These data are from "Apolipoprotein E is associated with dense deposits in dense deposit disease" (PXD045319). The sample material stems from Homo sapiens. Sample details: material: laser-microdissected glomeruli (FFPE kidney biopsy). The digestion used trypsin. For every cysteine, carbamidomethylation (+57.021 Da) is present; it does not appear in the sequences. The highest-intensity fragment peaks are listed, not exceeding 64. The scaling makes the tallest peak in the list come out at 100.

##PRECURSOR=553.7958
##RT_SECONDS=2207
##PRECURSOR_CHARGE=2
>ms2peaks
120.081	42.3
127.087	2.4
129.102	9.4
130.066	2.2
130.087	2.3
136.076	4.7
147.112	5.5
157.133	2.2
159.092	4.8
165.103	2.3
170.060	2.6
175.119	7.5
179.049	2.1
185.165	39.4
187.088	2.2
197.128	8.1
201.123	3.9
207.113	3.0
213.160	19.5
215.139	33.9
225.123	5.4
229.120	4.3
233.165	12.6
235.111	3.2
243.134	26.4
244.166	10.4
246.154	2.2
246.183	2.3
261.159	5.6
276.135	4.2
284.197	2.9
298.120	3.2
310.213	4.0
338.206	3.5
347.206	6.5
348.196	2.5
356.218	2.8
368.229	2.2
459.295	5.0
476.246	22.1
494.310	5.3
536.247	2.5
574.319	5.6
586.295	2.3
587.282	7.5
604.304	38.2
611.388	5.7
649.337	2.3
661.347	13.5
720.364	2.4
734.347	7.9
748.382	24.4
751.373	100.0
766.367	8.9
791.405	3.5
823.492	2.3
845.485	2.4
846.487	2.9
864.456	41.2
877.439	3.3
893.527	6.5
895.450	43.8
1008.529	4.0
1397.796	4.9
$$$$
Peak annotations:
y1 +R 175.119
y2 +A 246.154
y3 +T 347.206
y4 +E 476.246
y5 +Q 604.304
y6 +F 751.373
y7 +I 864.456
b2 +EL 243.134
b3 +I 356.218
y5-H2O 586.295
y5-NH3 587.282
y6-NH3 734.347
b2-H2O 225.123
b3-H2O 338.206
a2 215.139
int. IF-CO 233.165
int. IF 261.159
int. FQ 276.135
immonium F 120.081
Call: ELIFQETAR [99%]
PTMs: none
Formula: C49H79N13O16
Theoretical neutral mass: 1105.5768 Da
Mass error: +0.2 ppm
Intensity explained: 55%
Bond coverage: 7 of 8
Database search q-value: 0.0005
Measured neutral mass: 1105.577 Da